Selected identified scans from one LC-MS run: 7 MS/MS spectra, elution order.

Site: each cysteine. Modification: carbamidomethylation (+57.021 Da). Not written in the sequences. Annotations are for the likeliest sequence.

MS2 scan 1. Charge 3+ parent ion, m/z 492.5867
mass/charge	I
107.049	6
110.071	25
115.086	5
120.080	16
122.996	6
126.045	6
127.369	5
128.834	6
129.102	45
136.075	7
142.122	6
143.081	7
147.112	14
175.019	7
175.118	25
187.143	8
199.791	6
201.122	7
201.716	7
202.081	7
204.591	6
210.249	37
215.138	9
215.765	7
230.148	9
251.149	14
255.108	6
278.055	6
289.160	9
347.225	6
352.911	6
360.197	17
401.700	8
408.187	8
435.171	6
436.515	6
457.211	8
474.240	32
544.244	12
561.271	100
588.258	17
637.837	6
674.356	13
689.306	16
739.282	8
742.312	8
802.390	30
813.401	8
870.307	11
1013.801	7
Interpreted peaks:
mz,ion
175.118,y1 +R
289.160,y2 +N
360.197,y3 +A
474.240,y4 +N
561.271,y5 +S
674.356,y6 +L
215.138,b2 +LT
802.390,b7
401.700,b7 2+
457.211,y4-NH3
544.244,y5-NH3
187.143,a2
201.122,int LS
202.081,int SN
230.148,int TK
Peptide candidates:
- LTKTENDLSNANR, probability 99%

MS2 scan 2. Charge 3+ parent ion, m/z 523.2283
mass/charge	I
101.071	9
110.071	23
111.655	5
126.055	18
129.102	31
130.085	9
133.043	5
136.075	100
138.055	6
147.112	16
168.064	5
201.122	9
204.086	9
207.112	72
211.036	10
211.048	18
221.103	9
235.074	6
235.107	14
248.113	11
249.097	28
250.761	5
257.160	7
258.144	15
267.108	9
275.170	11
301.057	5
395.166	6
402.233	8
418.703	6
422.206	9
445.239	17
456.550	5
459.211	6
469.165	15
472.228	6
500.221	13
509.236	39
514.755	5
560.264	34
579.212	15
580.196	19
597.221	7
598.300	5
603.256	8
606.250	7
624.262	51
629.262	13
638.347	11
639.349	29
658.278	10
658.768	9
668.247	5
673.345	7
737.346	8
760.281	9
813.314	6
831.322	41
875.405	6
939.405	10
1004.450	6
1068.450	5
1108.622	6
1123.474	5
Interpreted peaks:
mz,ion
147.112,y1 +K
275.170,y2 +Q
422.206,y3 +M(+15.99)
509.236,y4 +S
624.262,y5 +D
737.346,y6 +L
939.405,y8 +SD
1068.450,y9 +E
603.256,y10 2+ +H
235.107,b2 +AY
500.221,b4 +QH
629.262,b5 +E
831.322,b7 +SD
129.102,y1-H2O
130.085,y1-NH3
257.160,y2-H2O
258.144,y2-NH3
445.239,y4-CH4SO
560.264,y5-CH4SO
606.250,y5-H2O
673.345,y6-CH4SO
875.405,y8-CH4SO
1004.450,y9-CH4SO
658.278,y11-H2O 2+
658.768,y11-NH3 2+
813.314,b7-H2O
207.112,a2
472.228,a4
235.074,int SM(+15.99)
249.097,int HE-H2O
267.108,int HE
395.166,int QHE
469.165,int HESD
101.071,immonium Q
110.071,immonium H
136.075,immonium Y
Peptide candidates:
- AYQHESDLDSM(+15.99)QK, probability 99%

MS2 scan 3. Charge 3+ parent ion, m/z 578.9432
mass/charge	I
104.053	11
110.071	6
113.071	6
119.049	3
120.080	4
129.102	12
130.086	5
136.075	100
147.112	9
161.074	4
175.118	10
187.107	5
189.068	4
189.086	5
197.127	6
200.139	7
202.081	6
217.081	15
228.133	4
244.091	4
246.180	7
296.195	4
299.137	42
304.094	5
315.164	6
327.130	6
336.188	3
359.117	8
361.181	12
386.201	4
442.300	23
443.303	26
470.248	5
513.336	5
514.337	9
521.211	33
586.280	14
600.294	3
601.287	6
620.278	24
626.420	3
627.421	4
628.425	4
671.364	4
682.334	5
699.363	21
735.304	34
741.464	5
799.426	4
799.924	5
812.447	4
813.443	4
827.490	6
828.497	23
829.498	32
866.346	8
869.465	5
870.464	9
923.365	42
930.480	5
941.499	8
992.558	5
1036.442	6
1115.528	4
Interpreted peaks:
mz,ion
175.118,y1 +R
361.181,y3 +GE
521.211,y4 +C
620.278,y5 +V
735.304,y6 +D
866.346,y7 +M
923.365,y8 +G
1036.442,y9 +I
586.280,b5
699.363,b6 +I
812.447,b7 +I
869.465,b8 +G
1115.528,b10 +MD
682.334,b6-NH3
671.364,a6
304.094,int GMD
359.117,int DNE
104.053,immonium M
813.443,b7 isotope
Peptide candidates:
- VKDNEIIGMDVCGER, probability 99%

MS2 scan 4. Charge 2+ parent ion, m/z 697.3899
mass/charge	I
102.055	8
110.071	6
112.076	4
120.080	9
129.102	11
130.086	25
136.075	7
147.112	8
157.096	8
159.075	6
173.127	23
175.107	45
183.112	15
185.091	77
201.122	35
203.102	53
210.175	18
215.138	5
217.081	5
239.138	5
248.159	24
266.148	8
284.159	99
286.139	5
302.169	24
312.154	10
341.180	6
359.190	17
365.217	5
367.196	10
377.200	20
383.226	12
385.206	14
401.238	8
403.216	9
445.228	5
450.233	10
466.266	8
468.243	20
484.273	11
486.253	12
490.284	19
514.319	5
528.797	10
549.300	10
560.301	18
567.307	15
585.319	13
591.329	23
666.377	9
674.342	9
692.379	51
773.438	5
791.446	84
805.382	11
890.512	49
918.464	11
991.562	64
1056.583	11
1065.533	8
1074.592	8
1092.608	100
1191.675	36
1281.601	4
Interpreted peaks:
mz,ion
147.112,y1 +K
248.159,y2 +T
377.200,y3 +E
490.284,y4 +I
591.329,y5 +T
692.379,y6 +T
791.446,y7 +V
890.512,y8 +V
991.562,y9 +T
1092.608,y10 +T
1191.675,y11 +V
203.102,b2 +TT
302.169,b3 +V
403.216,b4 +T
129.102,y1-H2O
130.086,y1-NH3
359.190,y3-H2O
773.438,y7-H2O
1074.592,y10-H2O
185.091,b2-H2O
284.159,b3-H2O
385.206,b4-H2O
486.253,b5-H2O
585.319,b6-H2O
175.107,a2
173.127,int TV-CO
183.112,int TV-H2O
201.122,int TV
215.138,int TI
401.238,int VTTV
445.228,int TTIE
102.055,immonium E
Peptide candidates:
- TTVTTVVTTIETK, probability 99%

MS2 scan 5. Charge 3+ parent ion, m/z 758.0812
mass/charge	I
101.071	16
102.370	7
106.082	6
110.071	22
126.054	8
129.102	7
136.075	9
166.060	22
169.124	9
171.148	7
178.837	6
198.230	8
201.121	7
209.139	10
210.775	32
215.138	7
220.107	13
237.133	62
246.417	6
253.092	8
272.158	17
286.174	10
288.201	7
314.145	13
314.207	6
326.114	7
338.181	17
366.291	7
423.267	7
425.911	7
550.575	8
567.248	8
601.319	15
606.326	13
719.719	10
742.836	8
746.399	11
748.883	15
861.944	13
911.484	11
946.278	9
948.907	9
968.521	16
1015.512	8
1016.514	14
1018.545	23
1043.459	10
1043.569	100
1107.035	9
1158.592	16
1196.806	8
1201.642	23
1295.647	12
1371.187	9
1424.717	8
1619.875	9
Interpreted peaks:
mz,ion
288.201,y2 +LR
746.399,y6
1043.569,y9 +PSI
1158.592,y10 +D
1295.647,y11 +H
861.944,y15 2+
911.484,y16 2+ +V
1018.545,y18 2+ +TI
237.133,b2 +VH
338.181,b3 +T
606.326,b11-H2O 2+
209.139,a2
201.121,int IS
215.138,int TI
253.092,int HD
314.207,int TIV
101.071,immonium Q
110.071,immonium H
Peptide candidates:
- VHTIVISVQHDPSITVEELR, probability 90%

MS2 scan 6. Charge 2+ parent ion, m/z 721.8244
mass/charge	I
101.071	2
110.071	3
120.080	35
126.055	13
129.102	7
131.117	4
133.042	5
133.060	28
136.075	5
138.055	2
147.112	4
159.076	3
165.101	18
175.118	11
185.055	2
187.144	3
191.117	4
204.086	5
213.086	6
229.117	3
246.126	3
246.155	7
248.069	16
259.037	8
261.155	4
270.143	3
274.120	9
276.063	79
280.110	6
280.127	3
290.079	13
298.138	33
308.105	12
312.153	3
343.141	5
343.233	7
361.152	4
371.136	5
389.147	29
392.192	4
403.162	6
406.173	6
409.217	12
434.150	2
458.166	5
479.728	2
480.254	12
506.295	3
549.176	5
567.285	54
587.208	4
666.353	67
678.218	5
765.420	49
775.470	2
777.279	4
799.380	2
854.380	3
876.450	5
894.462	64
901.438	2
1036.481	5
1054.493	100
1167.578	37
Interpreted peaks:
mz,ion
175.118,y1 +R
246.155,y2 +A
409.217,y3 +Y
480.254,y4 +A
567.285,y5 +S
666.353,y6 +V
765.420,y7 +V
894.462,y8 +E
1054.493,y9 +C
1167.578,y10 +L
276.063,b2 +DC
389.147,b3 +L
549.176,b4 +C
678.218,b5 +E
777.279,b6 +V
392.192,y3-NH3
876.450,y8-H2O
1036.481,y9-H2O
371.136,b3-H2O
248.069,a2
361.152,a3
159.076,int SA
229.117,int EV
246.126,int CL-CO
274.120,int CL
290.079,int CE
403.162,int LCE
434.150,int CLC
133.042,immonium C(cam)
136.075,immonium Y
Peptide candidates:
- DCLCEVVSAYAR, probability 99%

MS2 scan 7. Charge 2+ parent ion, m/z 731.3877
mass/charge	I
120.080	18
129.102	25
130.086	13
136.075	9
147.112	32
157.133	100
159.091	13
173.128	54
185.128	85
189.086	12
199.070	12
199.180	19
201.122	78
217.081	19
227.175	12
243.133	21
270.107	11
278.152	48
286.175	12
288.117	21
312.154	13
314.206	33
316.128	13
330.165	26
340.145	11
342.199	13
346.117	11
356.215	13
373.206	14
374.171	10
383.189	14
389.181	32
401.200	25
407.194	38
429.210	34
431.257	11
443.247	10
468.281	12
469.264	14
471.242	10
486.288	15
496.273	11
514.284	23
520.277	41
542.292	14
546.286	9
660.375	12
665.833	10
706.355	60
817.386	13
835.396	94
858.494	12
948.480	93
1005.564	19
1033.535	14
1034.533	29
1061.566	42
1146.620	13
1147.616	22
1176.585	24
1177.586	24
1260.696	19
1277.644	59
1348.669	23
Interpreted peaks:
mz,ion
147.112,y1 +K
278.152,y2 +M
407.194,y3 +E
520.277,y4 +I
706.355,y5 +W
835.396,y6 +E
948.480,y7 +L
1061.566,y8 +L
1176.585,y9 +D
1277.644,y10 +T
1348.669,y11 +A
185.128,b2 +LA
286.175,b3 +T
401.200,b4 +D
514.284,b5 +L
129.102,y1-H2O
130.086,y1-NH3
389.181,y3-H2O
817.386,y6-H2O
665.833,y11-H2O 2+
383.189,b4-H2O
496.273,b5-H2O
157.133,a2
373.206,a4
486.288,a5
189.086,int TD-CO
199.070,int TD-H2O
199.180,int LL-CO
217.081,int TD
227.175,int LL
243.133,int LE
270.107,int ATD-H2O
288.117,int ATD
312.154,int TDL-H2O
316.128,int EW
330.165,int TDL
342.199,int DLL
356.215,int LLE
374.171,int IEM
429.210,int LEW
443.247,int TDLL
471.242,int DLLE
542.292,int LLEW
159.091,immonium W
1177.586,y9 isotope
Peptide candidates:
- LATDLLEWIEMK, probability 99%

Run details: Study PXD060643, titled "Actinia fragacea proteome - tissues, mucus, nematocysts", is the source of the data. Source organism: Actinia fragacea. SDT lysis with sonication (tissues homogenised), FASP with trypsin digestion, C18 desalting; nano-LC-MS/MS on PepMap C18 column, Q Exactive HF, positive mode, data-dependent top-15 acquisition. Sample conditions: extract: SDT buffer protein extract, trypsin digest. Protease used: trypsin. The measurements were made on Q Exactive HF.